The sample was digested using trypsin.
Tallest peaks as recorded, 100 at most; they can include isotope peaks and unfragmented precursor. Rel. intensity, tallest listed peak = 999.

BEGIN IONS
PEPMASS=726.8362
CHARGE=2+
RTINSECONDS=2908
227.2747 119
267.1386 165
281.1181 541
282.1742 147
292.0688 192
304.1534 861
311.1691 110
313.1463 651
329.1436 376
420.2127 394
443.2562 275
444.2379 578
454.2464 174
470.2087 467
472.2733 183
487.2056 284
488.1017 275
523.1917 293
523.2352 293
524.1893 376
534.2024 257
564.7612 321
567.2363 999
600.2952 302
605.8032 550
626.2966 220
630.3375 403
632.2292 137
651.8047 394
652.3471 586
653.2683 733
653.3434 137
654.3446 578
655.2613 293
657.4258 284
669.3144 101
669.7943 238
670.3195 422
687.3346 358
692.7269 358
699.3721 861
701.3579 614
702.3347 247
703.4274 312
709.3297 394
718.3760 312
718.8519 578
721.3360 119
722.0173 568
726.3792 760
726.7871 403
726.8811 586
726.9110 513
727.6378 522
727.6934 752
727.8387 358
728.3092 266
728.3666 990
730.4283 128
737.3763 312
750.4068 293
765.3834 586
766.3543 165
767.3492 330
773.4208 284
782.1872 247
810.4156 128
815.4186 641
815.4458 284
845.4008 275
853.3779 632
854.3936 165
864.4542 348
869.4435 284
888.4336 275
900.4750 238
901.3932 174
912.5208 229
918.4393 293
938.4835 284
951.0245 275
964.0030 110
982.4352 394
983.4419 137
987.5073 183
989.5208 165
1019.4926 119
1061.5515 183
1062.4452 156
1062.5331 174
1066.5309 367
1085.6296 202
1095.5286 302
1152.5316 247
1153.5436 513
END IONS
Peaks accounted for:
- 653.2683: y5
- 766.3543: y6
- 853.3779: y7
- 982.4352: y8
- 1095.5286: y9
- 1152.5316: y10
- 626.2966: y11²⁺
- 600.2952: b7
- 687.3346: b8
- 669.3144: b8-H2O
- 869.4435: b10-H2O
- 983.4419: y8+i
Match: GGSVGIESISMMER
Estimated confidence: high
Molecular formula: C58H101N17O22S2 | Theoretical neutral mass: 1451.6748 Da | Error: -11.7 ppm | Explained intensity: 12% | Cleavages seen: 7 of 13